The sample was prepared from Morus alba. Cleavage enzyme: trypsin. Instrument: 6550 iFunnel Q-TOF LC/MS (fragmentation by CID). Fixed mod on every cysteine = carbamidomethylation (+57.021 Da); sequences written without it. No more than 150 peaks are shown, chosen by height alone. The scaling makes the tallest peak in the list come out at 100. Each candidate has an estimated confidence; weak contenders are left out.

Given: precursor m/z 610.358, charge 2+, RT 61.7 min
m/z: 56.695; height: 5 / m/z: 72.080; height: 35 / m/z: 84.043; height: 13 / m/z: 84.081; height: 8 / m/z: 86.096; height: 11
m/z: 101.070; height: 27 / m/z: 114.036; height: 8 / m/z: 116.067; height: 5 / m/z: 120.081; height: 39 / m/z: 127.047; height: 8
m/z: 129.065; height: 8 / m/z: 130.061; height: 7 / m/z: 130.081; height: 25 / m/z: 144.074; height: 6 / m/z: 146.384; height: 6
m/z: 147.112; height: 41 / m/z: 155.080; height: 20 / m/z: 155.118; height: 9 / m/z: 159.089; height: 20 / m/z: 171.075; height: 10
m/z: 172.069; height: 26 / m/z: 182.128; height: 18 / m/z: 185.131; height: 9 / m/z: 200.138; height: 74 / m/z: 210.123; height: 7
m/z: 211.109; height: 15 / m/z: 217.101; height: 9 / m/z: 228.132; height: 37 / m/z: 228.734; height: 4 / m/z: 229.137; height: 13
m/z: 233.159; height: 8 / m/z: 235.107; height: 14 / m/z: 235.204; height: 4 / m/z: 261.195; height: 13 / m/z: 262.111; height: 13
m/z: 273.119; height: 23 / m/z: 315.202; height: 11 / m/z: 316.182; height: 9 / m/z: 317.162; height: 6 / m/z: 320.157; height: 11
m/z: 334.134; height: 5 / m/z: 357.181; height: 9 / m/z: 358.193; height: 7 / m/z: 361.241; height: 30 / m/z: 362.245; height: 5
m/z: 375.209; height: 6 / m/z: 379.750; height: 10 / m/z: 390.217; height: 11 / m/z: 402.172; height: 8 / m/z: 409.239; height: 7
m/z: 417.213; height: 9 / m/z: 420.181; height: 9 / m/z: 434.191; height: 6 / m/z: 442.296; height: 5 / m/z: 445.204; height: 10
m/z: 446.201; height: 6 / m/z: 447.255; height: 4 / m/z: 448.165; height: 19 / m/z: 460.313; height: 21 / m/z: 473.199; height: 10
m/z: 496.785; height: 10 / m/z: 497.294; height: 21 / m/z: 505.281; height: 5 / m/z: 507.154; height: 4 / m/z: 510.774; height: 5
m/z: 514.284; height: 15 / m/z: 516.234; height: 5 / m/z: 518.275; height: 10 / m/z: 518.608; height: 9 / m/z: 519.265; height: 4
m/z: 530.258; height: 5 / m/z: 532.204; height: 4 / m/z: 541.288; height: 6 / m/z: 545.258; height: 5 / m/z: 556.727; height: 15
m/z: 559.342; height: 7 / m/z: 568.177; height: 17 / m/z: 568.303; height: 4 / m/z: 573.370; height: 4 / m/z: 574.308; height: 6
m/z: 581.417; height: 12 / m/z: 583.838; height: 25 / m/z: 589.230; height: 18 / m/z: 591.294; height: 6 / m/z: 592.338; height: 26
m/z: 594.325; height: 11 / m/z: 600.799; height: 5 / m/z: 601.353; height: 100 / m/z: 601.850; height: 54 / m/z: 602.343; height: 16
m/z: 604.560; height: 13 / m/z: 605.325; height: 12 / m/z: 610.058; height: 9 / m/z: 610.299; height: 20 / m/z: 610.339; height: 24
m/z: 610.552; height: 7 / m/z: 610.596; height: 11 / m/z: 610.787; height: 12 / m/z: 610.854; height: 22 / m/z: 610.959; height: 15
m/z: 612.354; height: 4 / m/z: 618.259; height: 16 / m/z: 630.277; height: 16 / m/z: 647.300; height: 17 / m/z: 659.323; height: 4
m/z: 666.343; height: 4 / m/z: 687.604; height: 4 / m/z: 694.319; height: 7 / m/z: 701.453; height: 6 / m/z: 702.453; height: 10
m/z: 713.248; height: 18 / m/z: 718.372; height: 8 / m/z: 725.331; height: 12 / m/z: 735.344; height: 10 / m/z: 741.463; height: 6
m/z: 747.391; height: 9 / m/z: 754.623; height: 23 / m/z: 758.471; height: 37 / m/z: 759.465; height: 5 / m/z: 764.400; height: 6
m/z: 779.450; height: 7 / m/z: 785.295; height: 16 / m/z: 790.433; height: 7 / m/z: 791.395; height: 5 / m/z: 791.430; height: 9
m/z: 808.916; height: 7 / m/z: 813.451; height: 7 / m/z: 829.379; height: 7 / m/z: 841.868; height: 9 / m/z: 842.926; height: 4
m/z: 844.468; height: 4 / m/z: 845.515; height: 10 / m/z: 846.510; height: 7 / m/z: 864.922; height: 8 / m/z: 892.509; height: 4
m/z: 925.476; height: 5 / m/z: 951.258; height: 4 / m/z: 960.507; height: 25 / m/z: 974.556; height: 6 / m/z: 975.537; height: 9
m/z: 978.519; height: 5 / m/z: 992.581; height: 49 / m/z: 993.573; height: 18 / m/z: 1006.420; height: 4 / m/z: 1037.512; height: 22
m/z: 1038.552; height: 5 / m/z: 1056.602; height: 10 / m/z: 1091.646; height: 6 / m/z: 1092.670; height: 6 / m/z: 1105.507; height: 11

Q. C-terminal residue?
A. K, that is, lysine.

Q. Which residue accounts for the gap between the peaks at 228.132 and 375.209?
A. Gap of 147.077 observed, consistent with residue mass 147.068 for phenylalanine (F).

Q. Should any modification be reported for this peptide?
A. No, none.

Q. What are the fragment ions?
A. y_1 = 147.112, y_3 = 361.241, y_4 = 460.313, y_6 = 701.453, y_7 = 758.471, y_8 = 845.515, y_9 = 992.581, y_9++ = 496.785, y_10 = 1091.646, b_2 = 228.132, b_3 = 375.209, b_6 = 647.300, b_9 = 960.507, y_4-H2O = 442.296, y_7-NH3 = 741.463, y_9-H2O = 974.556, y_9-NH3 = 975.537, b_2-H2O = 210.123, b_2-NH3 = 211.109, b_4-NH3 = 445.204, b_6-NH3 = 630.277, a_1 = 101.070, a_2 = 200.138, prec-H2O++ = 601.353, int. FS = 235.107, int. SGQ = 273.119, immonium V = 72.080, immonium Q-NH3 = 84.043, immonium K-NH3 = 84.081, immonium L/I = 86.096, immonium F = 120.081, b_2 isotope = 229.137, y_3 isotope = 362.245, prec-H2O++ isotope = 601.850

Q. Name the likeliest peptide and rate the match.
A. QVFSGQIVTLK (very high, 99%)

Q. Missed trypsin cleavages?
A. It has none.

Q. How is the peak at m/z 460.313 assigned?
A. For m/z 460.313, the assignment is y_4: the last 4 residues (VTLK), charge 1+.

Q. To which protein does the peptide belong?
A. 4-hydroxy-4-methyl-2-oxoglutarate aldolase (L484_015139, W9SHH1, Morus notabilis), residues 36 to 46; the same sequence is also encoded elsewhere (other genes: 1).